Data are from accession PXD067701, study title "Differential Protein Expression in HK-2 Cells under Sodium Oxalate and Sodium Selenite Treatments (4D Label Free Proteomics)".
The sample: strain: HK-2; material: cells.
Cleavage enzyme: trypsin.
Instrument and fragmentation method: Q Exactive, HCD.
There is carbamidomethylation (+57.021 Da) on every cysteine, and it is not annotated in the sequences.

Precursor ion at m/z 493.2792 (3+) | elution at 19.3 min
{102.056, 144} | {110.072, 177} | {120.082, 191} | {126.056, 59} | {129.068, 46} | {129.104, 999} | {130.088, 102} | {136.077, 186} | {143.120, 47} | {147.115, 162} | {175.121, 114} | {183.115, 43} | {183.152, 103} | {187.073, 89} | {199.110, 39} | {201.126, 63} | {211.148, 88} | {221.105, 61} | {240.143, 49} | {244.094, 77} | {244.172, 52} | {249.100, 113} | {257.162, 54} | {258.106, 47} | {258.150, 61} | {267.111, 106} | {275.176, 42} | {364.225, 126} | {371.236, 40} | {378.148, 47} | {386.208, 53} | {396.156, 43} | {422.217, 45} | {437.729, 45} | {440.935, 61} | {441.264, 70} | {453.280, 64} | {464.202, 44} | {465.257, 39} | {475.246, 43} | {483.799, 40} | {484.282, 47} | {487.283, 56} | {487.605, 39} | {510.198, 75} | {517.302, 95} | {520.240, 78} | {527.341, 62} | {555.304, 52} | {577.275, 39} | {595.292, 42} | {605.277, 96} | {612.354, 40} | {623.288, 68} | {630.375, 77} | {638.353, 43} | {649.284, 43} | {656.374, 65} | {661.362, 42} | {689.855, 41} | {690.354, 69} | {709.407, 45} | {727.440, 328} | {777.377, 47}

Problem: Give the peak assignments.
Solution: y1 (147.115), y2 (275.176), y4 (517.302), y5 (630.375), y6 (727.440), y6^2 (364.225), b2 (267.111), b3 (396.156), b4 (510.198), b5 (623.288), y1-H2O (129.104), y1-NH3 (130.088), y2-H2O (257.162), y2-NH3 (258.150), y3-H2O (386.208), b2-H2O (249.100), b3-H2O (378.148), b5-H2O (605.277), a1 (102.056), a5 (595.292), precursor-NH3^3 (487.605), int. LLEQ (484.282), imm. H (110.072)

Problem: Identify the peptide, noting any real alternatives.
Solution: EHENLKPLLEQK
Reliability: very high

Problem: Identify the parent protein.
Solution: GRIP and coiled-coil domain-containing protein 2 (GCC2, Q8IWJ2), residues 905 to 916.

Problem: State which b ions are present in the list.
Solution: b2, b3, b4 and b5.

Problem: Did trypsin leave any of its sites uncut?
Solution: Missed sites: 0.

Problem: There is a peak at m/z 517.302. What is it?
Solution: For m/z 517.302, the assignment is y4: the last 4 residues (LEQK), charge 1+.